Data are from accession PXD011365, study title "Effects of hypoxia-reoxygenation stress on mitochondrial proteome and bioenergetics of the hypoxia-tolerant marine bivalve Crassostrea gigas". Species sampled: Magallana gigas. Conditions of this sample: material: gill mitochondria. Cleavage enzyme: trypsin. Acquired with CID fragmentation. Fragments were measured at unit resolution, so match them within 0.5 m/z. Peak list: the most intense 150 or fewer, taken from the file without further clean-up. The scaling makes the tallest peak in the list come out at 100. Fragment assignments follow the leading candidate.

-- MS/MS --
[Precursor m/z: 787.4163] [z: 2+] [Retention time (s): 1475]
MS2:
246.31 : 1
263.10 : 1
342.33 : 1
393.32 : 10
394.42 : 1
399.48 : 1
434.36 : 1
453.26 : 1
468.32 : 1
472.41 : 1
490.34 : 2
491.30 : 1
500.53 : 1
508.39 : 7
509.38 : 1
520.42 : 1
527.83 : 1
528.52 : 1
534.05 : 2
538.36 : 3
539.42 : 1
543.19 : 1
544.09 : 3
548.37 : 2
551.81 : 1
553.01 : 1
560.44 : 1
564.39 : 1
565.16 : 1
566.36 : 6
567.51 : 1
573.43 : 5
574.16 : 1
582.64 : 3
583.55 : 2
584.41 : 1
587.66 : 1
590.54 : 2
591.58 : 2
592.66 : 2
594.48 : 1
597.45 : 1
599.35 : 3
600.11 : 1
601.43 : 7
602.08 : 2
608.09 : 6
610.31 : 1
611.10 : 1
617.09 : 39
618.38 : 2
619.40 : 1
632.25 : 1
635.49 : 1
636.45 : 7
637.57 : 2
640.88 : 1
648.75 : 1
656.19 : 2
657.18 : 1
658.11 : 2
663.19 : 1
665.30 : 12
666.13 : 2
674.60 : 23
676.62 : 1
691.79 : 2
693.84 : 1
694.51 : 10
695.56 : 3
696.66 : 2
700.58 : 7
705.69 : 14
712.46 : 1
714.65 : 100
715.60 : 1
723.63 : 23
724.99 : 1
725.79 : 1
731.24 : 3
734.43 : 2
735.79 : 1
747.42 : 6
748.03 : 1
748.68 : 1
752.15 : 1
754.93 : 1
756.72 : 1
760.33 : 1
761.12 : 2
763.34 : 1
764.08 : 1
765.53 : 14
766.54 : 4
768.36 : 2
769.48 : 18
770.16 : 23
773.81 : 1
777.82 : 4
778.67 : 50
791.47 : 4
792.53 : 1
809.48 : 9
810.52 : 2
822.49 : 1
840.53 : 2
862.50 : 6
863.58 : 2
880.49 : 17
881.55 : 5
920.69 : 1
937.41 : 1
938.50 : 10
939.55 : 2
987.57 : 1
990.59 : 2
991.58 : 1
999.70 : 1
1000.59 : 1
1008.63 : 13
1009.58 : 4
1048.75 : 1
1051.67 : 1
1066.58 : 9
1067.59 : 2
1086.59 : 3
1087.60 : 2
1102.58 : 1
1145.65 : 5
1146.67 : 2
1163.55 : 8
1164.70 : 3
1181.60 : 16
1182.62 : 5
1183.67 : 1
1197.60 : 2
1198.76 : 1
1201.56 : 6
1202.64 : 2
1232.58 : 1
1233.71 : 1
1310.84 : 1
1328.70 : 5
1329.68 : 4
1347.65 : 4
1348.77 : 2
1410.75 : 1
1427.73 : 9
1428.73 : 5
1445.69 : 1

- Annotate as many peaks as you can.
  393.32 y3 +FVK, 508.39 y4 +D, 636.45 y5 +K, 765.53 y6 +E, 880.49 y7 +D, 1008.63 y8 +K, 1145.65 y9 +H, 573.43 y9²⁺, 617.09 y10²⁺ +S, 1347.65 y11 +D, 674.60 y11²⁺, 566.36 b5, 694.51 b6 +K, 809.48 b7 +D, 938.50 b8 +E, 1066.58 b9 +K, 1181.60 b10 +D, 1328.70 b11 +F, 1427.73 b12 +V, 714.65 b12²⁺, 618.38 y5-H2O, 747.42 y6-H2O, 862.50 y7-H2O, 791.47 b7-H2O, 1163.55 b10-H2O, 538.36 a5, 665.30 y11-H2O²⁺ or b11²⁺, 778.67 p-H2O²⁺, 394.42 y3+i, 509.38 y4+i, 567.51 b5+i, 637.57 y5+i, 695.56 b6+i, 766.54 y6+i, 792.53 b7-H2O+i, 810.52 b7+i, 863.58 y7-H2O+i, 881.55 y7+i, 939.55 b8+i, 1009.58 y8+i, 1067.59 b9+i, 1146.67 y9+i, 1182.62 b10+i, 1348.77 y11+i, 1428.73 b12+i

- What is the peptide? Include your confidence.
  LIDSHKDEKDFVK
Match confidence: 0.99

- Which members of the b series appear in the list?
  b5, b6, b7, b8, b9, b10, b11 and b12.